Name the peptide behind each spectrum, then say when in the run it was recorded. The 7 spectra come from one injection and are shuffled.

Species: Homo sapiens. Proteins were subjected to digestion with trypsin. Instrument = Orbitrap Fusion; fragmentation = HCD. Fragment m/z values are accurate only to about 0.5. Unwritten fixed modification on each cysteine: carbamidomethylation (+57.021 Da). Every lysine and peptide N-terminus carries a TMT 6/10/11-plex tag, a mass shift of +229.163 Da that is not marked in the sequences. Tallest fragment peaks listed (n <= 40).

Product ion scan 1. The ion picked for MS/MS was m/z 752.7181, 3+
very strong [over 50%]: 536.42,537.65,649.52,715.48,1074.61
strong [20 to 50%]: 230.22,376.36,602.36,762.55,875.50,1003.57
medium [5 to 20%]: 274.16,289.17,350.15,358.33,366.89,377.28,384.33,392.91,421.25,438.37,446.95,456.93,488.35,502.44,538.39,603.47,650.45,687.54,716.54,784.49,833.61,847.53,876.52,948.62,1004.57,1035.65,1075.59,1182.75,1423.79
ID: EENLCQAFSDALLCK - very high, 99%
Explained peaks:
ion	m/z
y1+	376.36
y2+	536.42
y3+	649.52
y4+	762.55
y5+	833.61
y6+	948.62
y7+	1035.65
y8+	1182.75
b2+	488.35
b3+	602.36
b4+	715.48
b5+	875.50
b5++	438.37
b6+	1003.57
b6++	502.44
b7+	1074.61
b10+	1423.79
a4+	687.54
a5+	847.53
y1-H2O+ or b4++	358.33
y1+ isotope	377.28
b3+ isotope	603.47
y3+ isotope	650.45
b4+ isotope	716.54
b5+ isotope	876.52
b6+ isotope	1004.57
b7+ isotope	1075.59
RT: 117.5 min

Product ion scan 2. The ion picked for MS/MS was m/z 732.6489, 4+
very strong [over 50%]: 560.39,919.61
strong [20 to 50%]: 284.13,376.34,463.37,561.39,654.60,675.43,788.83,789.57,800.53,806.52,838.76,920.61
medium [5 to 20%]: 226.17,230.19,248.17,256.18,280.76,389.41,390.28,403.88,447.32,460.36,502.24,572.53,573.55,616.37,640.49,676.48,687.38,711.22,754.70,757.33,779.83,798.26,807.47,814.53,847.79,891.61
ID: DINPHIPQYISSVPWYIDPSK - very high, 99%
Explained peaks:
ion	m/z
y1+	376.34
y2+	463.37
y3+	560.39
y3++	280.76
y4+	675.43
b3+	572.53
b5+	806.52
b5++	403.88
b6+	919.61
b6++	460.36
b9++	654.60
b12++	798.26
b13++	847.79
b13-H2O++	838.76
a6+	891.61
y10++ or b10++	711.22
y11++ or b11++	754.70
y3+ isotope	561.39
y4+ isotope	676.48
b5+ isotope	807.47
b6+ isotope	920.61
RT: 121.4 min

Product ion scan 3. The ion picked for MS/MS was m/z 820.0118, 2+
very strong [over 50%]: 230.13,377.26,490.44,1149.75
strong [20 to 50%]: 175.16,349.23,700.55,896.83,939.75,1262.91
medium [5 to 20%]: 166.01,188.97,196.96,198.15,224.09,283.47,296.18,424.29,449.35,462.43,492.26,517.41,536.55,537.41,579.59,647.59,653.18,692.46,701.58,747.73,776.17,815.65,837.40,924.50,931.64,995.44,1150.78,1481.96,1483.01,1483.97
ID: FLPLPVVQLLDR - very high, 99%
Explained peaks:
ion	m/z
y1+	175.16
y8+	939.75
y10+	1149.75
y11+	1262.91
b1+	377.26
b2+	490.44
b4+	700.55
a1+	349.23
a2+	462.43
y10+ isotope	1150.78
RT: 155.5 min

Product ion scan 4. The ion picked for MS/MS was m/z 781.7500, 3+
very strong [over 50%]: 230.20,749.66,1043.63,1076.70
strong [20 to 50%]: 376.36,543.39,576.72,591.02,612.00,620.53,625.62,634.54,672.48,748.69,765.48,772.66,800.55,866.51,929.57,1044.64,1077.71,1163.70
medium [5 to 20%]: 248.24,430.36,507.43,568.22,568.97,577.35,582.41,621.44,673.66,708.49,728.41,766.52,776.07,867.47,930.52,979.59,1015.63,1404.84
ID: SLLEQENHSPLTGSNMK - very high, 99%
Explained peaks:
ion	m/z
y1+	376.36
y2+	507.43
y3+	621.44
y4+	708.49
y5+	765.48
y6+	866.51
y7+	979.59
y8+	1076.70
y9+	1163.70
y12++	772.66
b2+	430.36
b3+	543.39
b4+	672.48
b5+	800.55
b6+	929.57
b7+	1043.63
b8++	591.02
b9++	634.54
b9-H2O++	625.62
a7+	1015.63
parent-H2O+++	776.07
b4+ isotope	673.66
y5+ isotope	766.52
y6+ isotope	867.47
b6+ isotope	930.52
b7+ isotope	1044.64
y8+ isotope	1077.71
RT: 54.2 min

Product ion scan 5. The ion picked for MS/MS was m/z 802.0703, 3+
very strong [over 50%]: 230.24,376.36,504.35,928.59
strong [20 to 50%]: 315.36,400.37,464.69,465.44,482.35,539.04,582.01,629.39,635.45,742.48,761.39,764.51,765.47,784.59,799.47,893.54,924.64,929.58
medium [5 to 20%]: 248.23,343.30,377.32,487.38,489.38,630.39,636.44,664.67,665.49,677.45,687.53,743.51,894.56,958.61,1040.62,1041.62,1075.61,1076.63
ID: HDFIGEFSTTFEEMQK - very high, 99%
Explained peaks:
ion	m/z
y1+	376.36
y2+	504.35
y3+	635.45
y4+	764.51
y5+	893.54
y6+	1040.62
y9++	665.49
b2+	482.35
b3+	629.39
b3++	315.36
b4+	742.48
b5+	799.47
b5++	400.37
b6+	928.59
b6++	464.69
b7+	1075.61
b8++	582.01
y2-NH3+	487.38
y1+ isotope	377.32
b3+ isotope	630.39
y3+ isotope	636.44
b4+ isotope	743.51
y4+ isotope	765.47
y5+ isotope	894.56
b6+ isotope	929.58
y6+ isotope	1041.62
RT: 107.0 min

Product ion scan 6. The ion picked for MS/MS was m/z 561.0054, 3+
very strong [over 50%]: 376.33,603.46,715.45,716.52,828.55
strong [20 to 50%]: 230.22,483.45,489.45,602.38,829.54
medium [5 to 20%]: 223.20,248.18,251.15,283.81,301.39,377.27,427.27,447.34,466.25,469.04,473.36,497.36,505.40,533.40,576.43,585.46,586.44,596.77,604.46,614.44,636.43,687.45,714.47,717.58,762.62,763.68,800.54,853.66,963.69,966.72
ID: NEEILHLNLK - very high, 99%
Explained peaks:
ion	m/z
y1+	376.33
y2+	489.45
y3+	603.46
y4+	716.52
y5+	853.66
y5++	427.27
y6+	966.72
b2+	473.36
b3+	602.38
b4+	715.45
b5+	828.55
b6++	483.45
y3-H2O+	585.46
a4+	687.45
y1+ isotope	377.27
y3+ isotope	604.46
y4+ isotope	717.58
b5+ isotope	829.54
RT: 63.6 min

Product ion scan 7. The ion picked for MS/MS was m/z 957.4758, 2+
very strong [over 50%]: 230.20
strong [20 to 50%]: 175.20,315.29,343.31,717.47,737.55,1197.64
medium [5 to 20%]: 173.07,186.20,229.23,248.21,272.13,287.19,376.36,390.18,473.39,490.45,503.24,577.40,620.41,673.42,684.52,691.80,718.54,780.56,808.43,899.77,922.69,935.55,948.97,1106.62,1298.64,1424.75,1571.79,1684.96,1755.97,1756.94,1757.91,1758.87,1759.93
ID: LFSCANCDTILTNR - very high, 99%
Explained peaks:
ion	m/z
y1+	175.20
y3+	390.18
y4+	503.24
y6+	717.47
y9+	1106.62
y12+	1424.75
y13+	1571.79
b1+	343.31
b2+	490.45
b3+	577.40
b4+	737.55
b5+	808.43
b6+	922.69
b8+	1197.64
b9+	1298.64
y2-NH3+	272.13
b2-NH3+	473.39
a1+	315.29
a5+	780.56
y6+ isotope	718.54
RT: 77.5 min